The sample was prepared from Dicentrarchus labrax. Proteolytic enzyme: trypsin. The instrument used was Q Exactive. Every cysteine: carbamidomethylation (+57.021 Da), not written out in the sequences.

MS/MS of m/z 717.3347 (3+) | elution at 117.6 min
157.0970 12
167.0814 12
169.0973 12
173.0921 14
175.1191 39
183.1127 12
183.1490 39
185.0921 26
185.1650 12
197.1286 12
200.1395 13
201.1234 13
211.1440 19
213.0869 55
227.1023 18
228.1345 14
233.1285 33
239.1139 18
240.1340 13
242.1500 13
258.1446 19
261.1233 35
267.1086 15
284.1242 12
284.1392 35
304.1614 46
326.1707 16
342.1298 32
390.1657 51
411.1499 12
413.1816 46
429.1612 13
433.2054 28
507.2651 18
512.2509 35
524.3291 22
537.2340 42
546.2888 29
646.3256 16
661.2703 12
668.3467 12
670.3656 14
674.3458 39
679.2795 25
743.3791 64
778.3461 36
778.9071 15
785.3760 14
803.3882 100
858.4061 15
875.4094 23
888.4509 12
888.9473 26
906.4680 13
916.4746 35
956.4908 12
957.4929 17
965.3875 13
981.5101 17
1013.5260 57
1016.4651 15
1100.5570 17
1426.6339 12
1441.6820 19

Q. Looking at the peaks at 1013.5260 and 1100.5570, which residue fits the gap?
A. The spacing of 87.0310 matches serine (S), whose residue mass is 87.0320.

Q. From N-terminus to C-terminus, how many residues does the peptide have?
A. Peptide length = 18 residues.

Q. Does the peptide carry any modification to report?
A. No reportable modification.

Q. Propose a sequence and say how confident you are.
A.
- TAPYEFPEDSPIEQLEER	0.99

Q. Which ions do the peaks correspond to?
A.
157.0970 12 ?
167.0814 12 ?
169.0973 12 ?
173.0921 14 b2
175.1191 39 y1
183.1127 12 ?
183.1490 39 ?
185.0921 26 ?
185.1650 12 ?
197.1286 12 ?
200.1395 13 ?
201.1234 13 ?
211.1440 19 ?
213.0869 55 ?
227.1023 18 ?
228.1345 14 ?
233.1285 33 ?
239.1139 18 ?
240.1340 13 ?
242.1500 13 a3
258.1446 19 ?
261.1233 35 ?
267.1086 15 ?
284.1242 12 ?
284.1392 35 ?
304.1614 46 y2
326.1707 16 ?
342.1298 32 internal-PED
390.1657 51 internal-PYE
411.1499 12 ?
413.1816 46 ?
429.1612 13 internal-PEDS
433.2054 28 b4
507.2651 18 y8++
512.2509 35 ?
524.3291 22 ?
537.2340 42 internal-PYEF
546.2888 29 y4
646.3256 16 ?
661.2703 12 ?
668.3467 12 ?
670.3656 14 ?
674.3458 39 y5
679.2795 25 ?
743.3791 64 ?
778.3461 36 ?
778.9071 15 ?
785.3760 14 y6-H2O
803.3882 100 y6
858.4061 15 ?
875.4094 23 ?
888.4509 12 ?
888.9473 26 ?
906.4680 13 ?
916.4746 35 y7
956.4908 12 ?
957.4929 17 ?
965.3875 13 ?
981.5101 17 ?
1013.5260 57 y8
1016.4651 15 y17-NH3++
1100.5570 17 y9
1426.6339 12 ?
1441.6820 19 y12